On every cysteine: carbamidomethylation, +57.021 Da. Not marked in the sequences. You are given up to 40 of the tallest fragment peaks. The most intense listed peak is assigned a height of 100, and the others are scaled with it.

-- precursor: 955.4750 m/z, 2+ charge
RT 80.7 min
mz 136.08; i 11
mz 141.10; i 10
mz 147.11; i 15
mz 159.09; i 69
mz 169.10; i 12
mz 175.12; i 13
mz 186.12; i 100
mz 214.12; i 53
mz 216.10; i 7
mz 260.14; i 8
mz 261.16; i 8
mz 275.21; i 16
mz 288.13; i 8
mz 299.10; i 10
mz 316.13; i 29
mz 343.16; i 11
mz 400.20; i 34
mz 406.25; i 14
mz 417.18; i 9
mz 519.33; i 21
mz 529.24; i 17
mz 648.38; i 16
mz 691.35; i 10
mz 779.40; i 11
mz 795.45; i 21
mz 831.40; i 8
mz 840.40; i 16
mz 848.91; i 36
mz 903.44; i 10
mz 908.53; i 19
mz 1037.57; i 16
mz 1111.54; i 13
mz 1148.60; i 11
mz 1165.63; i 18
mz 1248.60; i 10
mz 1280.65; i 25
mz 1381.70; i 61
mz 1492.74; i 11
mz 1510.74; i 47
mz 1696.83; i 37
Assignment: NVWETDQELFELMKK [secure]
Modifications: none | Formula: C86H132N20O27S | Monoisotopic mass: 1908.9292 Da | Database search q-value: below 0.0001 | Order taken from the database: N1-V2
Explained peaks: {"y1": 147.11, "imm. W": 159.09, "a2": 186.12, "b2": 214.12, "internal MK": 260.14, "y2": 275.21, "internal WE-CO": 288.13, "internal WE": 316.13, "b3": 400.20, "y3": 406.25, "internal WET": 417.18, "y4": 519.33, "b4": 529.24, "y5": 648.38, "y11++": 691.35, "y6": 795.45, "y13-NH3++": 840.40, "y13++": 848.91, "y7": 908.53, "y8": 1037.57, "y9-NH3": 1148.60, "y9": 1165.63, "y10": 1280.65, "y11": 1381.70, "y12-H2O": 1492.74, "y12": 1510.74, "y13": 1696.83}

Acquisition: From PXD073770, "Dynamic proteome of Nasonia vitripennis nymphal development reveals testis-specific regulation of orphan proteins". Species of origin: Nasonia vitripennis. Digest: trypsin. Mass spectrometer: Q Exactive HF.